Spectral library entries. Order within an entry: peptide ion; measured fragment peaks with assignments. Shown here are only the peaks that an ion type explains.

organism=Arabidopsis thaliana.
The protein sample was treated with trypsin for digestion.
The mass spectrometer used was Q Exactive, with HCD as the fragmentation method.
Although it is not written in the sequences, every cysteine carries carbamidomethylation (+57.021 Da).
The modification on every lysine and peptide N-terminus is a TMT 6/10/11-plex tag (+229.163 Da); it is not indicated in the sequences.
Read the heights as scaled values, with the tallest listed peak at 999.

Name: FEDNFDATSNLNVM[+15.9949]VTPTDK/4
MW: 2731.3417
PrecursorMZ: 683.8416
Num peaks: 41
120.081 377 Imm-F
171.112 21 internal TP-CO
173.091 21 internal AT
199.106 31 internal TP
201.122 35 internal VT
202.081 36 internal SN
219.115 32 internal VM[+15.9949]-CO
228.133 56 internal NL
230.170 141 whole tag
247.111 86 internal VM[+15.9949]
263.103 77 internal FD
303.127 20 internal TSN
315.167 24 internal SNL
330.145 26 internal M[+15.9949]VT-H2O
345.205 163 y4++
348.157 50 internal M[+15.9949]VT
361.153 53 internal NVM[+15.9949]
376.275 274 y1
377.233 95 b1
395.728 32 y5++
429.210 26 internal SNLN
460.224 21 internal NVM[+15.9949]V
491.301 118 y2
506.282 122 b2
574.334 24 y3-H2O
592.351 189 y3
603.302 23 b3-H2O
621.309 231 b3
671.390 60 y4-H2O
689.402 999 y4
735.350 611 b4
790.460 204 y5
882.420 133 b5
889.518 104 y6
980.423 36 b6-NH3
997.444 336 b6
1036.545 61 y7
1068.477 143 b7
1169.526 41 b8
1352.605 20 b10-H2O
1370.604 40 b10
Estimated confidence: 99%

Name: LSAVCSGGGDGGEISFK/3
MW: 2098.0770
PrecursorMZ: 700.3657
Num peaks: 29
120.080 47 Imm-F
133.042 34 Imm-C(cam)
173.055 32 internal GD
187.071 43 internal GE
230.078 53 internal GGD
230.170 261 whole tag
244.091 37 internal GGE
287.097 53 internal GGGD
315.258 65 a1
343.253 153 b1
376.274 284 y1
473.328 57 a3
501.322 247 b3
523.343 312 y2
600.392 425 b4
610.375 999 y3
723.461 342 y4
760.422 251 b5
847.451 140 b6
852.505 59 y5
904.474 133 b7
909.517 53 y6
961.500 104 b8
966.549 73 y7
1018.514 73 b9
1133.538 153 b10
1247.600 58 b12
1248.598 59 b12 isotope
1376.627 88 b13
Estimated confidence: 99%

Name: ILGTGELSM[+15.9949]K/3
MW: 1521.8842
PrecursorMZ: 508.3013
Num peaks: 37
102.054 16 Imm-E
141.065 21 internal GT-H2O
159.076 22 internal GT
173.128 27 internal LS-CO
187.071 99 internal GE
201.123 31 internal LS
230.171 236 whole tag
235.074 27 internal SM[+15.9949]
262.158 51 y2++
273.676 140 y3-CH4SO++
305.674 93 y3++
315.259 76 a1
343.253 191 b1
362.217 18 y4++
376.275 525 y1
428.343 18 a2
456.338 161 b2
459.313 249 y2-CH4SO
513.359 170 b3
523.310 211 y2
546.345 546 y3-CH4SO
586.412 52 a4
592.337 26 y3-H2O
610.342 402 y3
614.407 224 b4
643.431 25 a5
653.418 47 b5-H2O
659.433 84 y4-CH4SO
671.429 406 b5
705.417 14 y4-H2O
723.426 50 y4
772.475 283 a6
782.466 22 b6-H2O
800.471 999 b6
885.559 23 a7
913.553 68 b7
982.572 23 b8-H2O
Estimated confidence: 99%

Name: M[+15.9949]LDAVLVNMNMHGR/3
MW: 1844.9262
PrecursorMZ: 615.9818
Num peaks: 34
110.070 114 Imm-H
175.119 159 y1
185.104 36 y3++
185.164 59 internal VL-CO
213.158 55 internal VL
214.117 58 internal VN
230.169 199 whole tag
232.139 107 y2
352.172 58 y3-NH3
369.197 110 y3
377.204 50 b1
430.185 81 y7++
500.239 99 y4
541.318 183 b3-CH4SO
597.255 76 y5-NH3
605.316 300 b3
612.354 265 b4-CH4SO
614.282 246 y5
676.353 833 b4
711.423 357 b5-CH4SO
745.319 311 y6
747.428 53 a5
775.420 999 b5
824.506 207 b6-CH4SO
842.346 137 y7-NH3
859.364 841 y7
888.505 435 b6
923.580 45 b7-CH4SO
941.408 100 y8-NH3
958.430 432 y8
987.572 50 b7
1054.488 75 y9-NH3
1071.514 185 y9
1101.623 41 b8
Estimated confidence: 99%